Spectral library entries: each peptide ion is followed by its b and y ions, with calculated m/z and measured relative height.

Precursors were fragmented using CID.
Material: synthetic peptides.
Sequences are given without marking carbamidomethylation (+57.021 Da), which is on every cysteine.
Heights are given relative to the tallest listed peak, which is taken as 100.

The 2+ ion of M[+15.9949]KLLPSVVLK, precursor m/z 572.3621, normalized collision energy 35
260.197|6.6 = y2
273.186|0.1 = y5++
276.138|29.1 = b2
321.713|0.3 = y6++
359.265|4.4 = y3
378.255|0.2 = y7++
389.222|44.4 = b3
393.233|3.7 = b7++
442.767|7.2 = b8++
458.334|1.3 = y4
498.844|4.5 = y9++
499.309|4.5 = b9++
502.306|40.6 = b4
545.366|4.3 = y5
599.359|0.5 = b5
642.419|100.0 = y6
686.391|1.2 = b6
755.503|99.7 = y7
785.459|11.5 = b7
868.587|90.2 = y8
884.527|18.6 = b8
996.682|15.0 = y9
997.611|17.3 = b9

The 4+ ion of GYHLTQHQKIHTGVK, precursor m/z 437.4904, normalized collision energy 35
147.113|9.3 = y1
152.105|0.7 = y3++
179.579|0.7 = b3++
181.108|1.0 = y5+++
202.629|1.8 = y4++
221.092|14.3 = b2
236.121|0.6 = b4++
246.181|1.9 = y2
261.501|0.8 = y7+++
271.158|4.7 = y5++
279.805|0.8 = b7+++
286.645|2.0 = b5++
303.203|6.7 = y3
304.187|1.3 = y8+++
322.491|4.3 = b8+++
327.700|3.7 = y6++
349.873|18.7 = y9+++
358.151|31.4 = b3
365.189|3.0 = b9+++
391.748|7.3 = y7++
392.560|6.5 = y10+++
402.884|7.8 = b10+++
404.250|28.9 = y4
419.204|49.2 = b7++
426.242|22.4 = y11+++
448.570|25.1 = b11+++
455.777|11.8 = y8++
463.937|100.0 = y12+++
471.235|8.5 = b4
482.253|8.9 = b12+++
483.233|8.8 = b8++
501.260|15.6 = b13+++
534.283|82.9 = b14+++
541.309|32.4 = y5
547.281|9.6 = b9++
572.283|6.6 = b5
588.336|6.1 = y10++
603.823|7.6 = b10++
638.860|19.2 = y11++
654.393|6.8 = y6
672.352|7.4 = b11++
695.402|9.0 = y12++
700.341|8.6 = b6
722.876|0.5 = b12++
751.387|2.0 = b13++
782.488|3.3 = y7
837.400|2.0 = b7
845.463|0.1 = y14++
910.547|0.9 = y8
965.459|0.2 = b8

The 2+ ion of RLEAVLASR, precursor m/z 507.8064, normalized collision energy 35
175.119|37.8 = y1
262.151|6.5 = y2
270.192|14.6 = b2
273.174|1.4 = y5++
285.174|0.6 = b5++
333.188|10.0 = y3
341.716|3.1 = b6++
373.214|2.3 = y7++
377.235|2.1 = b7++
399.235|53.2 = b3
420.751|0.8 = b8++
446.272|16.4 = y4
470.272|15.6 = b4
545.341|13.4 = y5
569.341|45.6 = b5
616.378|100.0 = y6
682.425|70.4 = b6
745.420|54.0 = y7
753.462|83.6 = b7
840.494|67.0 = b8
858.504|84.5 = y8

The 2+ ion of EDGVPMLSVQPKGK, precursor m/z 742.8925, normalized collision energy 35
245.077|1.5 = b2
302.098|4.6 = b3
332.229|1.0 = y3
372.224|1.1 = y7++
401.167|10.2 = b4
429.282|19.2 = y4
498.219|1.2 = b5
542.813|48.8 = y10++
557.341|5.6 = y5
592.347|1.4 = y11++
620.858|24.0 = y12++
629.260|1.8 = b6
641.329|0.1 = b12++
656.409|7.2 = y6
669.840|7.9 = b13++
678.371|5.5 = y13++
829.376|1.2 = b8
856.525|8.7 = y8
928.444|1.2 = b9
987.566|2.0 = y9
1056.503|5.7 = b10
1084.618|100.0 = y10
1153.556|0.9 = b11
1183.687|0.3 = y11
1240.708|1.5 = y12
1281.651|1.1 = b12
1338.672|0.6 = b13

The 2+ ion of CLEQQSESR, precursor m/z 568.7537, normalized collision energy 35
175.119|4.4 = y1
262.151|28.9 = y2
274.122|25.2 = b2
303.646|2.0 = y5++
367.675|1.5 = y6++
391.194|16.3 = y3
403.165|51.8 = b3
478.226|50.4 = y4
488.738|5.3 = y8++
531.223|23.9 = b4
606.284|49.2 = y5
659.282|16.9 = b5
734.343|69.2 = y6
746.314|5.1 = b6
863.385|100.0 = y7
875.356|13.2 = b7
962.388|7.3 = b8
976.469|3.2 = y8

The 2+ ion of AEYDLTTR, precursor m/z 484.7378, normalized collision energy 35
175.119|1.0 = y1
201.087|32.4 = b2
276.167|5.3 = y2
303.166|0.1 = y5++
364.150|8.2 = b3
377.214|19.6 = y3
384.698|9.6 = y6++
449.219|1.6 = y7++
479.177|0.5 = b4
490.298|2.7 = y4
592.261|9.8 = b5
605.325|21.7 = y5
693.309|3.2 = b6
768.389|100.0 = y6
794.357|0.8 = b7
897.431|0.3 = y7

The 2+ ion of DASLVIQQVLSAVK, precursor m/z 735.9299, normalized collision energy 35
246.181|1.8 = y2
274.103|1.5 = b3
317.218|2.4 = y3
372.734|0.5 = y7++
387.187|5.2 = b4
404.250|11.0 = y4
436.764|0.5 = y8++
486.256|13.8 = b5
493.306|0.6 = y9++
517.334|4.2 = y5
599.340|9.9 = b6
599.382|9.9 = y11++
616.403|4.8 = y6
642.898|4.6 = y12++
678.417|2.2 = y13++
727.398|100.0 = b7
744.461|3.9 = y7
855.457|3.1 = b8
872.520|14.9 = y8
954.525|3.1 = b9
985.604|38.1 = y9
1067.609|8.9 = b10
1084.672|32.6 = y10
1154.642|1.9 = b11
1197.757|1.7 = y11
1225.679|2.6 = b12
1284.789|0.2 = y12
1324.747|10.7 = b13